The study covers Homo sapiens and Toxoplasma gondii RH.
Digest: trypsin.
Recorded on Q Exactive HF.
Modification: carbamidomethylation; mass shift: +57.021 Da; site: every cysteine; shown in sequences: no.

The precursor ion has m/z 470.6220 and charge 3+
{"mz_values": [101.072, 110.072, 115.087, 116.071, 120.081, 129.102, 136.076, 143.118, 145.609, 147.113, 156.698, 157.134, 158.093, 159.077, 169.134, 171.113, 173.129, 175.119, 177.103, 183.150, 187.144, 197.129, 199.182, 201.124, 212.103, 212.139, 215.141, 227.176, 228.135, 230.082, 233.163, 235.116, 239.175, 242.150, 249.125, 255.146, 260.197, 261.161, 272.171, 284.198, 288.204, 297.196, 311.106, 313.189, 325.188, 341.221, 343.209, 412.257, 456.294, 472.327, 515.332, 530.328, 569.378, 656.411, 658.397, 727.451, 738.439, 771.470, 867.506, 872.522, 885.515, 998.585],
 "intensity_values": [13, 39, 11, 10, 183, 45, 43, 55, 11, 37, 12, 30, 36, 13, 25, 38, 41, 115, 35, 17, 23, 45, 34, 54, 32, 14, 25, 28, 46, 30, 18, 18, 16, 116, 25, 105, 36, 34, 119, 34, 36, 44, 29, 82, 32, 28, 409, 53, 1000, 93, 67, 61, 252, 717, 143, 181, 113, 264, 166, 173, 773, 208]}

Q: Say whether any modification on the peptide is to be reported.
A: Modifications to report: none.

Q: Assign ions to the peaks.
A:
101.072,a2
143.118,internal AV-CO
158.093,y1-NH3
159.077,internal GT
171.113,internal AV
173.129,internal SL-CO
175.119,y1
199.182,internal LL-CO
201.124,internal SL
227.176,internal LL
242.150,b3
255.146,y2-NH3
272.171,y2
284.198,internal LAV
313.189,b4
341.221,internal AVLG
343.209,y3
412.257,b5
456.294,y4
569.378,y5
656.411,y6
727.451,y7
867.506,y9-H2O
885.515,y9

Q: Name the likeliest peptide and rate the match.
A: GALAVLGTASLLAPR
Confidence in the match: 0.99

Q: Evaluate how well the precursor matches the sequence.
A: The m/z should be 470.6207 in theory, so the error is +2.8 ppm.